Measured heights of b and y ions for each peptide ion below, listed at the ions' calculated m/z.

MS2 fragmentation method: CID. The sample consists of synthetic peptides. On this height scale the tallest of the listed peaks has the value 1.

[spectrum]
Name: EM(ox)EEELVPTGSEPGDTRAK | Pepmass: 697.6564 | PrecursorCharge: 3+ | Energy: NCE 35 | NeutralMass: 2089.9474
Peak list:
218.150/0.01 "y(2)"
238.153/0.01 "y(4)^2+"
277.085/0.01 "b(2)"
324.177/0.01 "y(6)^2+"
372.704/0.05 "y(7)^2+"
374.251/0.01 "y(3)"
406.128/0.01 "b(3)"
437.225/0.01 "y(8)^2+"
475.299/0.03 "y(4)"
480.741/0.01 "y(9)^2+"
509.252/0.02 "y(10)^2+"
535.170/0.01 "b(4)"
559.775/0.01 "y(11)^2+"
590.326/0.01 "y(5)"
608.302/1.00 "y(12)^2+"
647.347/0.04 "y(6)"
657.836/0.35 "y(13)^2+"
664.213/0.03 "b(5)"
714.378/0.24 "y(14)^2+"
744.400/0.04 "y(7)"
777.297/0.01 "b(6)"
778.899/0.25 "y(15)^2+"
843.421/0.11 "y(16)^2+"
873.442/0.01 "y(8)"
876.366/0.03 "b(7)"
907.942/0.17 "y(17)^2+"
937.410/0.01 "b(17)^2+"
960.474/0.01 "y(9)"
972.928/0.01 "b(18)^2+"
973.418/0.01 "b(8)"
981.460/0.01 "y(18)^2+"
1017.496/0.01 "y(10)"
1074.466/0.01 "b(9)"
1118.544/0.01 "y(11)"
1131.487/0.01 "b(10)"
1215.596/0.01 "y(12)"
1218.519/0.01 "b(11)"
1347.562/0.01 "b(12)"
1616.663/0.01 "b(15)"

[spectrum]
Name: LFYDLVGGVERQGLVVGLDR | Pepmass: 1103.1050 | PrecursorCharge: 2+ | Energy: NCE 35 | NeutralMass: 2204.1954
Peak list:
403.230/0.01 "y(3)"
424.223/0.01 "b(3)"
460.251/0.04 "y(4)"
539.250/0.03 "b(4)"
556.830/0.08 "y(10)^2+"
559.320/0.04 "y(5)"
621.352/0.01 "y(11)^2+"
625.332/0.01 "b(11)^2+"
652.334/0.01 "b(5)"
658.388/0.03 "y(6)"
670.886/0.01 "y(12)^2+"
689.362/0.01 "b(12)^2+"
699.397/0.03 "y(13)^2+"
717.872/0.01 "b(13)^2+"
727.907/0.04 "y(14)^2+"
751.403/0.01 "b(6)"
771.472/0.02 "y(7)"
774.414/0.01 "b(14)^2+"
777.442/0.02 "y(15)^2+"
808.424/0.01 "b(7)"
823.949/0.01 "b(15)^2+"
828.494/0.07 "y(8)"
833.984/1.00 "y(16)^2+"
865.445/0.01 "b(8)"
873.483/0.01 "b(16)^2+"
891.497/0.05 "y(17)^2+"
901.994/0.01 "b(17)^2+"
956.552/0.07 "y(9)"
958.536/0.01 "b(18)^2+"
964.514/0.02 "b(9)"
1046.563/0.02 "y(19)^2+"
1112.653/0.01 "y(10)"
1241.696/0.01 "y(11)"
1249.658/0.05 "b(11)"
1340.765/0.01 "y(12)"
1377.716/0.03 "b(12)"
1397.786/0.01 "y(13)"
1434.738/0.02 "b(13)"
1454.807/0.01 "y(14)"
1547.822/0.03 "b(14)"
1553.876/0.01 "y(15)"
1646.890/0.04 "b(15)"
1666.960/0.01 "y(16)"
1745.958/0.03 "b(16)"
1781.987/0.01 "y(17)"
1802.980/0.01 "b(17)"
1916.064/0.01 "b(18)"
1945.050/0.01 "y(18)"

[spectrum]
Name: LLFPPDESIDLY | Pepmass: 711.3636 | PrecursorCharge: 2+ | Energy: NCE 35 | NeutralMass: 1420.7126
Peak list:
227.175/0.09 "b(2)"
295.165/0.05 "y(2)"
374.244/0.41 "b(3)"
410.192/0.08 "y(3)"
471.297/0.09 "b(4)"
523.276/0.05 "y(4)"
568.349/0.03 "b(5)"
610.308/0.13 "y(5)"
683.376/0.52 "b(6)"
739.351/0.08 "y(6)"
812.419/0.20 "b(7)"
899.451/0.06 "b(8)"
951.431/0.11 "y(8)"
1012.535/0.22 "b(9)"
1048.483/1.00 "y(9)"
1127.562/0.53 "b(10)"
1195.552/0.03 "y(10)"
1240.646/0.58 "b(11)"
1308.636/0.01 "y(11)"

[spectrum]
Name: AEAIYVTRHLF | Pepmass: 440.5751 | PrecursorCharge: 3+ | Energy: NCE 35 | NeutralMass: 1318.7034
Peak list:
166.086/0.16 "y(1)"
201.087/0.18 "b(2)"
272.124/0.03 "b(3)"
279.170/0.01 "y(2)"
337.193/0.01 "y(5)^2+"
385.208/0.02 "b(4)"
386.727/0.01 "y(6)^2+"
416.229/0.01 "y(3)"
468.259/0.09 "y(7)^2+"
521.277/0.02 "b(9)^2+"
524.801/0.14 "y(8)^2+"
548.271/0.01 "b(5)"
560.319/1.00 "y(9)^2+"
572.330/0.01 "y(4)"
577.819/0.11 "b(10)^2+"
624.840/0.06 "y(10)^2+"
647.340/0.01 "b(6)"
673.378/0.01 "y(5)"
748.388/0.01 "b(7)"
772.446/0.01 "y(6)"
904.489/0.01 "b(8)"
935.510/0.01 "y(7)"
1041.548/0.01 "b(9)"

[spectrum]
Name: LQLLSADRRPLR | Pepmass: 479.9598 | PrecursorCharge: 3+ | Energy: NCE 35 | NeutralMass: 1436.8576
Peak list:
175.119/0.04 "y(1)"
193.132/0.01 "y(3)^2+"
242.150/0.19 "b(2)"
271.182/0.03 "y(4)^2+"
288.203/0.01 "y(2)"
349.233/1.00 "y(5)^2+"
355.234/0.10 "b(3)"
385.256/0.05 "y(3)"
406.746/0.01 "y(6)^2+"
442.265/0.08 "y(7)^2+"
449.261/0.01 "b(8)^2+"
468.318/0.22 "b(4)"
485.781/0.01 "y(8)^2+"
527.312/0.03 "b(9)^2+"
541.357/0.03 "y(4)"
542.323/0.10 "y(9)^2+"
555.350/0.02 "b(5)"
575.838/0.01 "b(10)^2+"
598.865/0.40 "y(10)^2+"
626.387/0.02 "b(6)"
632.380/0.03 "b(11)^2+"
662.894/0.08 "y(11)^2+"
697.458/0.01 "y(5)"
741.414/0.13 "b(7)"
812.485/0.01 "y(6)"
897.515/0.01 "b(8)"
1150.669/0.01 "b(10)"

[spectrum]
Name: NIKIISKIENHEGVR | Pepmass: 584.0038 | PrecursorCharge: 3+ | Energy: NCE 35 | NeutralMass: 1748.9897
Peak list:
175.119/0.02 "y(1)"
228.134/0.04 "b(2)"
235.160/0.01 "b(4)^2+"
274.187/0.01 "y(2)"
299.159/0.02 "y(5)^2+"
331.209/0.07 "y(3)"
335.218/0.01 "b(6)^2+"
356.180/0.07 "y(6)^2+"
356.229/0.07 "b(3)"
399.266/0.01 "b(7)^2+"
420.702/0.02 "y(7)^2+"
455.808/0.01 "b(8)^2+"
460.251/0.08 "y(4)"
469.313/0.10 "b(4)"
477.244/0.07 "y(8)^2+"
520.329/0.05 "b(9)^2+"
541.291/0.07 "y(9)^2+"
584.807/0.01 "y(10)^2+"
597.310/0.07 "y(5)"
641.349/0.55 "y(11)^2+"
645.880/0.04 "b(11)^2+"
669.429/0.03 "b(6)"
697.891/0.85 "y(12)^2+"
710.401/0.05 "b(12)^2+"
711.353/0.12 "y(6)"
738.912/0.01 "b(13)^2+"
761.939/1.00 "y(13)^2+"
788.446/0.06 "b(14)^2+"
797.524/0.04 "b(7)"
818.481/0.01 "y(14)^2+"
840.396/0.13 "y(7)"
910.608/0.02 "b(8)"
953.480/0.07 "y(8)"
1039.651/0.01 "b(9)"
1081.575/0.01 "y(9)"
1153.694/0.01 "b(10)"
1168.607/0.01 "y(10)"
1281.691/0.01 "y(11)"

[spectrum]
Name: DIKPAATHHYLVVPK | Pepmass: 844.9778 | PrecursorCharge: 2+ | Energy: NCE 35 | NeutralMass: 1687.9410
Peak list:
244.166/0.11 "y(2)"
343.234/0.10 "y(3)"
349.198/0.01 "b(7)^2+"
357.213/0.01 "b(3)"
428.258/0.01 "y(7)^2+"
442.302/0.02 "y(4)"
454.266/0.02 "b(4)"
486.257/0.01 "b(9)^2+"
525.303/0.02 "b(5)"
547.311/0.01 "y(9)^2+"
555.386/0.06 "y(5)"
567.788/0.04 "b(10)^2+"
582.830/0.02 "y(10)^2+"
596.340/0.04 "b(6)"
618.348/0.01 "y(11)^2+"
624.330/0.06 "b(11)^2+"
666.875/0.64 "y(12)^2+"
673.864/0.30 "b(12)^2+"
697.388/0.05 "b(7)"
718.450/0.06 "y(6)"
723.399/0.54 "b(13)^2+"
730.922/0.43 "y(13)^2+"
771.925/0.06 "b(14)^2+"
787.464/0.79 "y(14)^2+"
834.447/0.05 "b(8)"
855.509/0.08 "y(7)"
971.506/0.05 "b(9)"
992.568/0.13 "y(8)"
1093.615/0.12 "y(9)"
1134.569/0.07 "b(10)"
1164.652/0.09 "y(10)"
1235.690/0.04 "y(11)"
1247.653/0.07 "b(11)"
1332.742/1.00 "y(12)"
1346.722/0.26 "b(12)"
1445.790/0.91 "b(13)"
1460.837/0.01 "y(13)"
1542.843/0.01 "b(14)"

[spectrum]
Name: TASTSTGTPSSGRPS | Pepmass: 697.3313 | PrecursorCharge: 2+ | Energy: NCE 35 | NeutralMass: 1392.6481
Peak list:
203.103/0.03 "y(2)"
260.124/0.01 "b(3)"
344.175/0.01 "y(7)^2+"
359.204/0.03 "y(3)"
361.172/0.02 "b(4)"
416.225/0.08 "y(4)"
448.204/0.03 "b(5)"
473.733/0.01 "y(10)^2+"
503.257/0.10 "y(5)"
517.249/0.04 "y(11)^2+"
549.251/0.06 "b(6)"
567.773/0.04 "y(12)^2+"
590.289/0.04 "y(6)"
596.284/0.06 "b(13)^2+"
606.273/0.03 "b(7)"
611.289/0.26 "y(13)^2+"
644.810/0.03 "b(14)^2+"
646.807/0.01 "y(14)^2+"
687.342/1.00 "y(7)"
707.321/0.05 "b(8)"
788.390/0.23 "y(8)"
804.373/0.01 "b(9)"
845.411/0.52 "y(9)"
891.405/0.03 "b(10)"
946.459/0.30 "y(10)"
978.437/0.03 "b(11)"
1033.491/0.18 "y(11)"
1035.459/0.02 "b(12)"
1134.539/0.06 "y(12)"
1191.560/0.25 "b(13)"
1221.571/0.06 "y(13)"

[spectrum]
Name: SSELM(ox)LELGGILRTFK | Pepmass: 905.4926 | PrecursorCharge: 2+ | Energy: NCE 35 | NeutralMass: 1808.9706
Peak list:
294.181/0.04 "y(2)"
304.114/0.03 "b(3)"
395.229/0.11 "y(3)"
417.198/0.04 "b(4)"
446.274/0.01 "y(8)^2+"
551.330/0.25 "y(4)"
564.233/0.06 "b(5)"
567.338/0.03 "y(10)^2+"
664.414/0.35 "y(5)"
677.317/0.10 "b(6)"
697.397/0.18 "y(12)^2+"
708.382/0.07 "b(13)^2+"
753.939/0.36 "y(13)^2+"
777.498/0.20 "y(6)"
806.360/0.19 "b(7)"
818.461/0.25 "y(14)^2+"
832.440/0.12 "b(15)^2+"
834.520/0.40 "y(7)"
891.541/1.00 "y(8)"
919.444/0.04 "b(8)"
976.466/0.07 "b(9)"
1004.625/0.92 "y(9)"
1033.487/0.12 "b(10)"
1133.668/0.65 "y(10)"
1146.571/0.17 "b(11)"
1246.752/0.42 "y(11)"
1259.655/0.09 "b(12)"
1393.787/0.16 "y(12)"
1415.756/0.17 "b(13)"
1506.871/0.03 "y(13)"
1516.804/0.11 "b(14)"
1635.914/0.03 "y(14)"
1663.872/0.18 "b(15)"

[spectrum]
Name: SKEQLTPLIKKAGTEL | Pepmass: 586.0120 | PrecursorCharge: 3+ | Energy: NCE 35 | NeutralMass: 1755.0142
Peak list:
173.092/0.01 "b(3)^2+"
216.134/0.07 "b(2)"
237.121/0.01 "b(4)^2+"
261.145/0.01 "y(2)"
344.187/0.02 "b(6)^2+"
345.177/0.04 "b(3)"
362.192/0.01 "y(3)"
373.724/0.02 "y(7)^2+"
392.714/0.03 "b(7)^2+"
419.214/0.01 "y(4)"
430.266/0.06 "y(8)^2+"
449.256/0.01 "b(8)^2+"
473.235/0.04 "b(4)"
490.251/0.03 "y(5)"
535.334/0.16 "y(10)^2+"
585.858/0.01 "y(11)^2+"
618.346/0.05 "y(6)"
633.893/0.04 "b(11)^2+"
642.400/0.08 "y(12)^2+"
669.411/0.05 "b(12)^2+"
687.367/0.07 "b(6)"
697.922/0.15 "b(13)^2+"
706.430/0.20 "y(13)^2+"
746.441/0.12 "y(7)"
748.446/0.10 "b(14)^2+"
770.951/1.00 "y(14)^2+"
784.420/0.04 "b(7)"
812.967/0.74 "b(15)^2+"
834.998/0.01 "y(15)^2+"
859.525/0.06 "y(8)"
897.504/0.05 "b(8)"
972.609/0.01 "y(9)"
1010.588/0.02 "b(9)"
1069.662/0.06 "y(10)"
1170.709/0.01 "y(11)"
1283.793/0.01 "y(12)"
1495.884/0.01 "b(14)"